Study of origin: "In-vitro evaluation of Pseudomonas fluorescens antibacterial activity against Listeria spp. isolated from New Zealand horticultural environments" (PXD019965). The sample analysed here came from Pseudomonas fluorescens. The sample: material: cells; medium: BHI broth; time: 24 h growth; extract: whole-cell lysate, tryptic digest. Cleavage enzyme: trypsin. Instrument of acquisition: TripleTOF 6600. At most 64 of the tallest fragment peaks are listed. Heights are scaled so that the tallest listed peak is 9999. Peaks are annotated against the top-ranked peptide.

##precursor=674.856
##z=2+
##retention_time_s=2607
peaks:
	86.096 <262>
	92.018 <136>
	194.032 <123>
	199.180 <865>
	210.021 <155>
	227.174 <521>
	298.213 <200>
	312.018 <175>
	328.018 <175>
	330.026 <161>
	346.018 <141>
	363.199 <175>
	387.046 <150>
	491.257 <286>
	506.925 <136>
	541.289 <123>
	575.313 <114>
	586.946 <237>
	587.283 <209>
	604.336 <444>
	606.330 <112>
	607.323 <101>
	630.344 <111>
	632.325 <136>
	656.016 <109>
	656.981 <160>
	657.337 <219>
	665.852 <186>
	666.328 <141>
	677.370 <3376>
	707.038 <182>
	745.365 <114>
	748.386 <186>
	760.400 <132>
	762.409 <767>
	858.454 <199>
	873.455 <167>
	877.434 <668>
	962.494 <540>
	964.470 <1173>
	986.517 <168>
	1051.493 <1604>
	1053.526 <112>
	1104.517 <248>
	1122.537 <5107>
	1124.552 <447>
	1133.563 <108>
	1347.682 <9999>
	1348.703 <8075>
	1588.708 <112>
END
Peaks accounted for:
mz,ion
363.199,y3
491.257,y4
604.336,y5
762.409,y7
877.434,y8
964.470,y9
1051.493,y10
1122.537,y11
227.174,b2
298.213,b3
745.365,b8
858.454,b9
986.517,b10
1104.517,y11-H2O
199.180,a2
665.852,p-H2O++
1348.703,p
86.096,imm(L/I)
Proposed peptides:
1. LIASSDSAIQSTR | 50%
2. LIASSDSALQSTR | 50%
Leucine and isoleucine cannot be told apart here.
Precursor neutral mass: 1347.697 Da